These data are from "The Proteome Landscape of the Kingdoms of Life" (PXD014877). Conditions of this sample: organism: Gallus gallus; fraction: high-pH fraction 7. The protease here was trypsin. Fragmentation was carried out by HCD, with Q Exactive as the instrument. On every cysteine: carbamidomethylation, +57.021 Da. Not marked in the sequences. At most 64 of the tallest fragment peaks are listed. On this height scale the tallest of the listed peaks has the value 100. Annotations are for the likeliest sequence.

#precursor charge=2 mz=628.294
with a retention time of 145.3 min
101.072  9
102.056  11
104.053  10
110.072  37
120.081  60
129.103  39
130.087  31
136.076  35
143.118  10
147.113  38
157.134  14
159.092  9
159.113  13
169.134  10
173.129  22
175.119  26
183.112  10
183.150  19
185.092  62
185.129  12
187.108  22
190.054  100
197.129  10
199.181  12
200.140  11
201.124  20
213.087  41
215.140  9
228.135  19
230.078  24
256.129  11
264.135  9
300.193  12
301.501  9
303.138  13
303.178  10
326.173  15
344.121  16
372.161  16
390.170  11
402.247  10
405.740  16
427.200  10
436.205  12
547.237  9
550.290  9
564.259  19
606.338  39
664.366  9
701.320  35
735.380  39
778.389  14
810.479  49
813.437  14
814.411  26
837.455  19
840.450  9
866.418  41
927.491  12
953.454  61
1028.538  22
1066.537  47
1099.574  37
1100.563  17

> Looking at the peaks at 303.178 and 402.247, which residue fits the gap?
Spacing 99.069 -> valine (V), residue mass 99.068.

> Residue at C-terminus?
Arginine (R)

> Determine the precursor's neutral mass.
1254.573 Da, calculated as (m/z − 1.00728) × 2.

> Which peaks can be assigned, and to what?
175.12: y1; 303.18: y3; 402.25: y4; 606.34: y6; 735.38: y7; 866.42: y8; 953.45: y9; 1066.54: y10; 190.05: b1; 303.14: b2; 390.17: b3; 326.17: b3-CH4SO; 372.16: b3-H2O; 228.14: int VGA; 102.06: immonium E; 104.05: immonium M; 120.08: immonium F

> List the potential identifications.
[Acetyl]-M[Oxidation]LSMEGFVGAR - very strong

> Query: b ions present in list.
b1, b2 and b3.

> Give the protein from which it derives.
Transitin (Q90831, Gallus gallus), residues 1 to 11; the same sequence is also encoded elsewhere (other genes: 2).

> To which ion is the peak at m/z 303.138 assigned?
m/z 303.138: b2, the first 2 residues (ML), charge 1+.